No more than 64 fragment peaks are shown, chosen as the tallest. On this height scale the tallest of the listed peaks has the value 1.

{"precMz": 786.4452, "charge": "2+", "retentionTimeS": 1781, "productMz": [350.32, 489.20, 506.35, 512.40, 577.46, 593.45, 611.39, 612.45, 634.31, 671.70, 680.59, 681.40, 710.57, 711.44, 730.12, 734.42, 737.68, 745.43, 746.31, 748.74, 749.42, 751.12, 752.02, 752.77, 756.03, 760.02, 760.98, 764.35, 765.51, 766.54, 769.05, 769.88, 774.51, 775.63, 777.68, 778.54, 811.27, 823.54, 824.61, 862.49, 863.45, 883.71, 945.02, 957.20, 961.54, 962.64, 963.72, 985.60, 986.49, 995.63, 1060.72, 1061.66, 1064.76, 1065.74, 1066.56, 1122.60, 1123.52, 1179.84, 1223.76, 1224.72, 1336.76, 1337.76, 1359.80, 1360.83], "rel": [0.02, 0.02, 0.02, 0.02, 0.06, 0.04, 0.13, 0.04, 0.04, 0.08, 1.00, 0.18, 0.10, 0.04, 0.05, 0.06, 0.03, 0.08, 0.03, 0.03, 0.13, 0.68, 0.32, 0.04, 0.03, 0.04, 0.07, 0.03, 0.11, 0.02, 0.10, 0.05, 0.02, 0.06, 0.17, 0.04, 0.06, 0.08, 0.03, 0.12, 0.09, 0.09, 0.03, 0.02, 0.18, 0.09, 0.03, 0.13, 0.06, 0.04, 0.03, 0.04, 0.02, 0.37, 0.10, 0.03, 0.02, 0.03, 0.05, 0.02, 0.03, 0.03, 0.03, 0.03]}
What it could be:
1. VIPTTVVIN(+0.98)GALM(+15.99)AR (98%)
Mods: deamidation on N9 and oxidation on M13; Explained intensity: 44%; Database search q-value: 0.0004; Source protein: DUF1667 domain-containing protein (B2M23_13980, A0A0U3FDK3); Protein positions: 49-63; Taxon: Eubacterium limosum
Labelled peaks:
- 489.20: y(4)-NH3
- 506.35: y(4)
- 512.40: b(5)
- 577.46: y(5)
- 593.45: b(6)-H2O
- 611.39: b(6)
- 612.45: b(6) 13C
- 634.31: y(6)
- 680.59: y(13) 2+
- 710.57: b(7)
- 711.44: b(7) 13C
- 749.42: y(7)
- 777.68: p-H2O 2+
- 823.54: b(8)
- 824.61: b(8) 13C
- 862.49: y(8)
- 863.45: y(8) 13C
- 961.54: y(9)
- 962.64: y(9) 13C
- 995.63: b(10)
- 1060.72: y(10)
- 1179.84: b(12)
- 1359.80: y(13)
- 1360.83: y(13) 13C

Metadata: The sample analysed here came from Eubacterium limosum. Sample details: strain: ATCC 8486; material: cells; medium: defined medium with 50 mM proline betaine; treatment: growth substrate proline betaine. Protease: trypsin. Spectrometer: Orbitrap Fusion. Fragment tolerance: 0.5 m/z.